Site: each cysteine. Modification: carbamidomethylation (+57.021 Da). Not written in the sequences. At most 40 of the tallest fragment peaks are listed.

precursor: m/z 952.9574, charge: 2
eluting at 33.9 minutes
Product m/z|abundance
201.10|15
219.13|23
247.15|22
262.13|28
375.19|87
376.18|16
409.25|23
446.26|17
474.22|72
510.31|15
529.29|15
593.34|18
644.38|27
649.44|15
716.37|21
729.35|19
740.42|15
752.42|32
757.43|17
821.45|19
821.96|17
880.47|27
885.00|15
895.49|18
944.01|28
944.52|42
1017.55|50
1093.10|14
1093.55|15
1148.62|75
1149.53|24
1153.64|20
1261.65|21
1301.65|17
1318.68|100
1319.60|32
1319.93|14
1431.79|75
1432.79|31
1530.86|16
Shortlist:
1. DMQVLGIMHQGANTFDK [firm, 99%]
PTMs: none; Formula: C81H129N23O26S2; Calculated monoisotopic mass: 1903.8921 Da; Precursor error: +4.3 ppm; Intensity explained: 81%; Cleavages seen: 13 of 16; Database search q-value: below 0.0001; Source protein: ArnR1-like winged helix-turn-helix domain-containing protein (Nmar_0824, A9A5K9); Location: 7-23; Species: Nitrosopumilus maritimus; Observed mass: 1903.900 Da; Order taken from the database: G11-N13, D16-K17
Explained peaks: [(262.13, "y2"), (409.25, "y3"), (510.31, "y4"), (752.42, "y7"), (880.47, "y8"), (1017.55, "y9"), (1148.62, "y10"), (1261.65, "y11"), (1318.68, "y12"), (1431.79, "y13"), (716.37, "y13^2"), (1530.86, "y14"), (895.49, "y16^2"), (247.15, "b2"), (375.19, "b3"), (474.22, "b4"), (644.38, "b6"), (757.43, "b7"), (1153.64, "b10"), (1301.65, "y12-NH3"), (740.42, "b7-NH3"), (219.13, "a2"), (446.26, "a4"), (944.01, "parent-H2O^2"), (376.18, "b3 iso1"), (1149.53, "y10 iso1"), (1319.60, "y12 iso1"), (1432.79, "y13 iso1")]

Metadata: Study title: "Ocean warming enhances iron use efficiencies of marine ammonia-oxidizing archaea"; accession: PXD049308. The sample derives from Nitrosopumilus maritimus SCM1. The sample: strain: SCM1; material: whole cells; medium: trace metal clean medium with 1 mM ammonia. The proteins were cleaved with trypsin. The instrument was Orbitrap Fusion. MS2 resolution: low (0.5 m/z tolerance).